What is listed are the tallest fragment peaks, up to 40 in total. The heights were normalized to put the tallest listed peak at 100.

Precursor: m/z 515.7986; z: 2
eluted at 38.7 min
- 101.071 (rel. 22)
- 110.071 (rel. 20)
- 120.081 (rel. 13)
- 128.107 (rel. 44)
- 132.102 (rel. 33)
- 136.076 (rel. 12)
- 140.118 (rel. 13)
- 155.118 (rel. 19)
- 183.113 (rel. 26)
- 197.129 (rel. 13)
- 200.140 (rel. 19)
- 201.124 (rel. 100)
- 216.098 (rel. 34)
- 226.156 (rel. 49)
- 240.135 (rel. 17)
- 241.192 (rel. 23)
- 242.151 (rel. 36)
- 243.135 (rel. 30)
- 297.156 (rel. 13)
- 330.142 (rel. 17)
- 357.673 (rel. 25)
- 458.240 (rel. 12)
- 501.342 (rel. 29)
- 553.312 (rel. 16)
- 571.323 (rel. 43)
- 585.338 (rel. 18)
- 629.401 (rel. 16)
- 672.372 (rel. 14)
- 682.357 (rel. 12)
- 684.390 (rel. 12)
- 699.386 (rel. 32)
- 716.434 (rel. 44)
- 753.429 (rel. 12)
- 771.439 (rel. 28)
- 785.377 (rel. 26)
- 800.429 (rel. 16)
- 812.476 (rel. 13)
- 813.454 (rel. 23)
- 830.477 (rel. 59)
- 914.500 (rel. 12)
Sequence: VTNSQKLQL (confidence 99%)
Theoretical neutral mass: 1029.5819 Da; Precursor error: +0.8 ppm; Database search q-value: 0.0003; Protein: Ankyrin repeat and SOCS box protein 6 (ASB6, Q9NWX5); Organism: Homo sapiens; Measured neutral mass: 1029.583 Da
Annotation:
* 132.102 = y1
* 501.342 = y4
* 629.401 = y5
* 716.434 = y6
* 830.477 = y7
* 201.124 = b2
* 771.439 = b7
* 242.151 = y2-H2O
* 243.135 = y2-NH3
* 813.454 = y7-NH3
* 914.500 = y8-NH3
* 183.113 = b2-H2O
* 297.156 = b3-H2O
* 753.429 = b7-H2O
* 216.098 = int. TN
* 330.142 = int. NSQ
* 458.240 = int. NSQK
* 101.071 = Imm-Q

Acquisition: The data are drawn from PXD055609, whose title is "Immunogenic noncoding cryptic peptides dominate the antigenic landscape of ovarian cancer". organism=Homo sapiens. Sample details: clinical group: metastatic ovarian cancer; extract: HLA class I immunopeptidome. The experiment did not involve protease digestion of the sample. Which instrument and fragmentation? Orbitrap Eclipse and HCD.